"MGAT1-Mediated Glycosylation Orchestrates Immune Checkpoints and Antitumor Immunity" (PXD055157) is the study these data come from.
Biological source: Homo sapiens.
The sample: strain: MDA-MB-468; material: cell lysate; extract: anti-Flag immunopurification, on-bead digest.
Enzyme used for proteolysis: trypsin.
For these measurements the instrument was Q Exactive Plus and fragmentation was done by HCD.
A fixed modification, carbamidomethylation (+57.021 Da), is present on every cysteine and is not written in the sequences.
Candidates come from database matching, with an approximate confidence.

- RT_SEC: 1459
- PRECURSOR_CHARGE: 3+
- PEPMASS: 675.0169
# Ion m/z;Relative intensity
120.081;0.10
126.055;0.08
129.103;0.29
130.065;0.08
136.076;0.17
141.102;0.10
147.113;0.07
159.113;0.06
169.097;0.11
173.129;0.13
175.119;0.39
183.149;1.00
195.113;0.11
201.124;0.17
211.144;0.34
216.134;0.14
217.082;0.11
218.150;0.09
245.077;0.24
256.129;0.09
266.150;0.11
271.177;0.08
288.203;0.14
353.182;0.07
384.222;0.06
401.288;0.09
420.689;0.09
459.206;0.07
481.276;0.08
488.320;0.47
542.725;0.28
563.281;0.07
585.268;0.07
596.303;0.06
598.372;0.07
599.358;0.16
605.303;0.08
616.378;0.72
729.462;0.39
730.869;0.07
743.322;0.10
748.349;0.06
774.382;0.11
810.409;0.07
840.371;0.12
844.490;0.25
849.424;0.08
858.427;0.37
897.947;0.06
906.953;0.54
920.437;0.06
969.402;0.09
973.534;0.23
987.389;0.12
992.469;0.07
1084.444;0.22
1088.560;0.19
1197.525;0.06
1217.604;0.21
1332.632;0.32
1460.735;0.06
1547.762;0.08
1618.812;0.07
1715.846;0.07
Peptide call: PLPPASKDEDEDIQSILR
Estimated probability: 99%
Mods: none
Theoretical neutral mass: 2022.0269 Da
Share of listed intensity explained: 76%
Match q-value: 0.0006
Protein match: Ladinin-1 (LAD1, O00515)
Residues: 73-90
Organism: Homo sapiens
Labelled peaks: 141.102 = int. PA-CO; 169.097 = int. PA; 173.129 = int. SI-CO; 175.119 = y1; 183.149 = a2; 195.113 = int. PP; 201.124 = int. SI; 211.144 = b2; 216.134 = int. SK; 217.082 = int. DE-CO; 245.077 = int. DE; 256.129 = int. PAS; 266.150 = int. PPA; 271.177 = y2-NH3; 288.203 = y2; 353.182 = int. PPAS; 384.222 = int. PASK; 401.288 = y3; 481.276 = int. PPASK; 488.320 = y4; 596.303 = int. PPASKD; 598.372 = y5-H2O; 599.358 = y5-NH3; 616.378 = y5; 729.462 = y6; 730.869 = y12++; 774.382 = y13++; 844.490 = y7; 849.424 = y15-H2O++; 858.427 = y15++; 897.947 = y16-H2O++; 906.953 = y16++; 973.534 = y8; 1088.560 = y9; 1217.604 = y10; 1332.632 = y11; 1460.735 = y12; 1547.762 = y13; 1715.846 = y15